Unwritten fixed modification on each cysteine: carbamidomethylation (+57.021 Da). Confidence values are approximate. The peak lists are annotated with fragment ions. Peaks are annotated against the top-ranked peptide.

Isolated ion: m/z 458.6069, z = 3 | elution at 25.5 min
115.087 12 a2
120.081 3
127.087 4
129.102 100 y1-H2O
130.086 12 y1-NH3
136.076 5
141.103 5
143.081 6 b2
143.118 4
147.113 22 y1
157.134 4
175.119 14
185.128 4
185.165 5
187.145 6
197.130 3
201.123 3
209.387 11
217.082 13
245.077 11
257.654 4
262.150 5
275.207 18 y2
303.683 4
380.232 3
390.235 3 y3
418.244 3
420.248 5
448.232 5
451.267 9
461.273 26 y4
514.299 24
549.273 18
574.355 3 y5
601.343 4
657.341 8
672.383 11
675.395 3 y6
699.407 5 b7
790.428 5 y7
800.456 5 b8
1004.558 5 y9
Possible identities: {"AAVKTIDTIADKK": "high, 99%"}
Modifications: none; Elemental formula: C60H108N16O20; Calculated monoisotopic mass: 1372.7926 Da; Error: +4.6 ppm; Explained intensity: 53%; Neutral mass: 1372.799 Da; Order not fixed by the main ion series: V3-K4, T5-I6

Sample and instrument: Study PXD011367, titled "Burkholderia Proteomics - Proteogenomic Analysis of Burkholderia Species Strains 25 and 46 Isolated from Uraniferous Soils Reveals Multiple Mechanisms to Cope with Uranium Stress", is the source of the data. The biological material was derived from Burkholderia sp. H5.7(2011). The protein sample was treated with trypsin for digestion. Instrument: Q Exactive.